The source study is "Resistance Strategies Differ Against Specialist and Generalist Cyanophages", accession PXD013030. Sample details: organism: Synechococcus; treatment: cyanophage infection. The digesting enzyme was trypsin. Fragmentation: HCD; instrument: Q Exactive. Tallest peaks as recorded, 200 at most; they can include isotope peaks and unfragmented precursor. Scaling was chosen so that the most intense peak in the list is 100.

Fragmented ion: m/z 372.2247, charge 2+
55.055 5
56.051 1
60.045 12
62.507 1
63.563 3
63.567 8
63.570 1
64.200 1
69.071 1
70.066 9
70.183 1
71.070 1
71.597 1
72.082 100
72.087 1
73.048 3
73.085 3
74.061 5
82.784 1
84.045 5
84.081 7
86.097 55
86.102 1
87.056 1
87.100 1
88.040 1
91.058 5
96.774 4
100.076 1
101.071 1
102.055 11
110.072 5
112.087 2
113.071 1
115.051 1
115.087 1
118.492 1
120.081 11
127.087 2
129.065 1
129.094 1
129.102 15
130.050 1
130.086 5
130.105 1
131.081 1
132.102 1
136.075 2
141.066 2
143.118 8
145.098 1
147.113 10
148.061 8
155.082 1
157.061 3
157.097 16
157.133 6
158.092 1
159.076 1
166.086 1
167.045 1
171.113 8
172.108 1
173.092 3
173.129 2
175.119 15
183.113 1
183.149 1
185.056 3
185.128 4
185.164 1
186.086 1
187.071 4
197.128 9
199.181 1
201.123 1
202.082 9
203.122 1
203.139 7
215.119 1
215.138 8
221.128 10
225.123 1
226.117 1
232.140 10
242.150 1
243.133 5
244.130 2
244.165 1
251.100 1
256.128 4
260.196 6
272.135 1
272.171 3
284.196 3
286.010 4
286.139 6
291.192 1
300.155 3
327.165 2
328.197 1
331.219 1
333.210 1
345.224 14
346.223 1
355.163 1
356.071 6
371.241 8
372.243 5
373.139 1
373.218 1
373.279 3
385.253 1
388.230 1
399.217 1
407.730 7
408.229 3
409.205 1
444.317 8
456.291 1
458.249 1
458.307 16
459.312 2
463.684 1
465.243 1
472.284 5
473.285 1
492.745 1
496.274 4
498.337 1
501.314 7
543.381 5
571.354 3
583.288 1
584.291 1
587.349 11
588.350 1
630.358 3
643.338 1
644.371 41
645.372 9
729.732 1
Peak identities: 175.119 y1+; 232.140 y2+; 345.224 y3+; 458.307 y4+; 587.349 y5+; 644.371 y6+; 157.097 b2+; 286.139 b3+; 158.092 y1-NH3+; 328.197 y3-NH3+; 129.102 a2+; 143.118 int. LG-CO; 159.076 int. GE-CO; 171.113 int. LG; 187.071 int. GE; 215.138 int. EI-CO; 225.123 int. EI-H2O; 243.133 int. EI; 284.196 int. ILG; 300.155 int. GEI; 72.082 Imm-V; 84.045 Imm-E-H2O; 86.097 Imm-L/I; 102.055 Imm-E; 112.087 Imm-R-NH3; 73.085 Imm-V 13C; 87.100 Imm-L/I 13C; 130.105 a2+ 13C; 459.312 y4+ 13C; 588.350 y5+ 13C; 645.372 y6+ 13C
Peptide: VGEILGR [0.99]
Molecular formula: C32H58N10O10; Calculated monoisotopic mass: 742.4337 Da; Precursor error: +1.5 ppm; Backbone bonds with an ion: 6 of 6; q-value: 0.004; Precursor neutral mass: 742.435 Da; Cleavage: one end was not made by the enzyme